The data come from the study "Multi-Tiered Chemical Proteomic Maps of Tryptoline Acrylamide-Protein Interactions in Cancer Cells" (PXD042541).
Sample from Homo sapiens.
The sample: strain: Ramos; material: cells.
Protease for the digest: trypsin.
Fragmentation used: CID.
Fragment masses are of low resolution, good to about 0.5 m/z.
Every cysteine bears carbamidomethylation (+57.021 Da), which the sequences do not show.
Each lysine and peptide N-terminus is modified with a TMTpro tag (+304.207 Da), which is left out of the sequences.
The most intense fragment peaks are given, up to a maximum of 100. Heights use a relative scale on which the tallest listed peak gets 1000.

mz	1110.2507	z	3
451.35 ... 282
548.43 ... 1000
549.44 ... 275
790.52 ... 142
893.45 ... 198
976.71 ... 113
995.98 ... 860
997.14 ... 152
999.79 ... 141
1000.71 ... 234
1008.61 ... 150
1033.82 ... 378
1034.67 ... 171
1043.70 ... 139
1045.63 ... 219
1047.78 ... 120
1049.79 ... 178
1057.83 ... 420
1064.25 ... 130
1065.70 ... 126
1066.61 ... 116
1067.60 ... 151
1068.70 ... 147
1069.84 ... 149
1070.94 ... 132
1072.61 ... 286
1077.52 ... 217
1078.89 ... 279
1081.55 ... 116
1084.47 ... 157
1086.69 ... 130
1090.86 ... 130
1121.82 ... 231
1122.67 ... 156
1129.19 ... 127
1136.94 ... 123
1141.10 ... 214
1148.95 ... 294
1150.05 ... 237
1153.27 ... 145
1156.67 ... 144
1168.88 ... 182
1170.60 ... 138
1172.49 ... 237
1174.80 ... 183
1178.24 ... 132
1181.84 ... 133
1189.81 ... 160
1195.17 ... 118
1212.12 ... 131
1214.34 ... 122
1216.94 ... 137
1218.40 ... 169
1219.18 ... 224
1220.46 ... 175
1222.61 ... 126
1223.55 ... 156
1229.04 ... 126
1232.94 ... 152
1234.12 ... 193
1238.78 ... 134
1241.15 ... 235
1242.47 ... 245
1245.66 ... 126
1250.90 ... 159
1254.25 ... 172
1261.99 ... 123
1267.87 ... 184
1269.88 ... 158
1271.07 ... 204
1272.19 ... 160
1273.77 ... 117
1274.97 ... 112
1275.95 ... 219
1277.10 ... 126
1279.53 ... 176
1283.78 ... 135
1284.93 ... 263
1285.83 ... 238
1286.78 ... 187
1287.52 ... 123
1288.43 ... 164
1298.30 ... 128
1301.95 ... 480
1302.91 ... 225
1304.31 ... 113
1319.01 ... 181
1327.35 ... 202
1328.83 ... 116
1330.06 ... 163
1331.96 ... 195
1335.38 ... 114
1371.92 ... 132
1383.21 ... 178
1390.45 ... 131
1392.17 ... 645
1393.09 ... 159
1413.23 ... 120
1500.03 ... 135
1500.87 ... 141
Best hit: CESLVDIYSQLQQEVGAAGGELEPK
Assignment confidence: 0.99
Modified residues: only the fixed ones; Formula: C132[13C]14H236N32[15N]4O49S; Error: +4.5 ppm; Share of listed intensity explained: 22%; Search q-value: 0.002; From protein: Signal transducer and activator of transcription 6 (STAT6, P42226); Location: 228-252; Observed mass: 3327.730 Da; Residues the ladder does not order: C1-D6, L11-E14, G16-A18, G20-E21, L22-E23, P24-K25
Ions assigned: y2 at 548.43 | y4 at 790.52 | y6 at 976.71 | y7 at 1033.82 | y10 at 1232.94 | y11 at 1331.96 | b6 at 1008.61 | b7 at 1121.82 | b8 at 1284.93 | b9 at 1371.92 | b10 at 1500.03 | b14^2 at 999.79 | b18^2 at 1148.95 | y2 isotope at 549.44 | y7 isotope at 1034.67 | b7 isotope at 1122.67 | b8 isotope at 1285.83 | b10 isotope at 1500.87